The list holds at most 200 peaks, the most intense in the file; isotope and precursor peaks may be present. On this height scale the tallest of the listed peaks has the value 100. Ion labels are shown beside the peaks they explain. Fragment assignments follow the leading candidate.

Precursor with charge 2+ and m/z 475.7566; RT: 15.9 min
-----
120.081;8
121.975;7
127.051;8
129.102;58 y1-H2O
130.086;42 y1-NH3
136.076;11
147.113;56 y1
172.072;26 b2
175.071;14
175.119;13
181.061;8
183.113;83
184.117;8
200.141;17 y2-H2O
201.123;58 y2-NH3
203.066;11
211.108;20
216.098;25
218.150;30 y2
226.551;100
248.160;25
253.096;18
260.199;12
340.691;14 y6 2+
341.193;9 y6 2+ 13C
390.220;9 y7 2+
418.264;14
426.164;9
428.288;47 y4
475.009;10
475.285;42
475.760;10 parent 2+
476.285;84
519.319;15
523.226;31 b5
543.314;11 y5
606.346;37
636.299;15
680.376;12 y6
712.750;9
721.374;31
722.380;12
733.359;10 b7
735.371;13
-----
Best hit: GNVHDPLAK
Chance of being right: 99%
Modifications: none; Chemical formula: C41H67N13O13; Calculated monoisotopic mass: 949.4981 Da; Error: +0.5 ppm; Share of listed intensity explained: 40%; Cleavages seen: 6 of 8; Protein: Dienelactone hydrolase domain-containing protein (FOMPIDRAFT_1030925, S8FM91); Location: 225-233

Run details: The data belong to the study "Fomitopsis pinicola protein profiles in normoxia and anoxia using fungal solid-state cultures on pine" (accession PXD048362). Species: Fomitopsis pinicola. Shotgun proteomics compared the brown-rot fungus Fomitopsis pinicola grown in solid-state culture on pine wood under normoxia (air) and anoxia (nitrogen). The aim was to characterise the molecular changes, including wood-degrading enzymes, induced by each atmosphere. Proteolysis: trypsin. The mass spectrometer was Orbitrap Exploris 480.